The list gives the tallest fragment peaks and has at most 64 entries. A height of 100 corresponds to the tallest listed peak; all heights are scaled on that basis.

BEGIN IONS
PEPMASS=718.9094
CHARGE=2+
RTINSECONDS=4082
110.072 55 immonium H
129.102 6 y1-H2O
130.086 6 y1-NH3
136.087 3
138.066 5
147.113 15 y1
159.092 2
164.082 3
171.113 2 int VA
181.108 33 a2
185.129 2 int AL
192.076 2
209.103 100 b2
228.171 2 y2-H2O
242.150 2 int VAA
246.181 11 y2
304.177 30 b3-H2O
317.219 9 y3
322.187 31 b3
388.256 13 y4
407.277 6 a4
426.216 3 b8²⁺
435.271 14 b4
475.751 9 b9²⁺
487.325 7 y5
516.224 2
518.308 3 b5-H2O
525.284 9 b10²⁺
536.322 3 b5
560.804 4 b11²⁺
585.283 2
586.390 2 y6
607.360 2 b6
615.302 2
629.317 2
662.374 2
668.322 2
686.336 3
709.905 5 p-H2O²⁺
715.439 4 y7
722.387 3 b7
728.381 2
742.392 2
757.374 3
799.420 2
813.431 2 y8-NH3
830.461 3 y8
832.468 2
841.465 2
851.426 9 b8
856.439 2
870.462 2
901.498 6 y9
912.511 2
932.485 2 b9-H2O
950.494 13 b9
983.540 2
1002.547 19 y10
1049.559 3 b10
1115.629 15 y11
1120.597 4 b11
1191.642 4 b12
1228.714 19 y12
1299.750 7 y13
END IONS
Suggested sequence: HALITADEVVAAVK
Confidence: very high, 99%
PTMs: none
Calculated mass: 1435.8035 Da
Cleavages seen: 13 of 13
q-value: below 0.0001
Organism: Paracoccus denitrificans
Precursor neutral mass: 1435.804 Da

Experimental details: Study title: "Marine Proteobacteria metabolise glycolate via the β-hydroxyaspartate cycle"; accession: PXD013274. The material is from Paracoccus denitrificans PD1222. Recorded for this sample: strain: PD1222; material: cells; time: mid-exponential phase; extract: SDS lysate, tryptic peptides (SP3). Proteins were subjected to digestion with trypsin. Run on Q Exactive.